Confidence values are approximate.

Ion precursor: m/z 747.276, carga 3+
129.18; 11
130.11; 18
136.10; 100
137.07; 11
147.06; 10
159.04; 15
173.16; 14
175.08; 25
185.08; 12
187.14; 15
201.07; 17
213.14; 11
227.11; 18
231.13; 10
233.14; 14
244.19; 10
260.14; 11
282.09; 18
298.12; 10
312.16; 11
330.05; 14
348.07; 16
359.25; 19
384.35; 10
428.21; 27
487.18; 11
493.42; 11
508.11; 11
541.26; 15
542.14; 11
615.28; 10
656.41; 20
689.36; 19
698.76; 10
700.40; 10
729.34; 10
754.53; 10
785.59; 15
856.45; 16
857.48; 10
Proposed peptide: DSPYPESS(+79.97)PDMAEDLS(+79.97)PSR
Match probability: 0.85
Other possibilities: another sequence or form, probability 0.15
Monoisotopic mass: 2238.8065 Da
Protein: Adhesion G protein-coupled receptor L2 (Adgrl2, Q8JZZ7)
Precursor neutral mass: 2238.806 Da
Residues whose order the peaks leave open: D1-E6, S7-E13, D14-S16, P17-R19
Interpreted peaks: {"imm. Y": 136.10, "y1 or a2": 175.08, "b2-H2O": 185.08, "y2-H2O": 244.19, "b3-H2O": 282.09, "y3": 359.25, "y4-H3PO4": 428.21, "y5-H3PO4": 541.26, "y6-H3PO4": 656.41, "b6": 689.36, "y6": 754.53, "y8-H3PO4": 856.45, "y8-H3PO4 isotope": 857.48}

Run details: The sample under study is from Mus musculus. Mass spectrometer used: Orbitrap Fusion Lumos. Expect fragment mass errors of up to 0.5 m/z.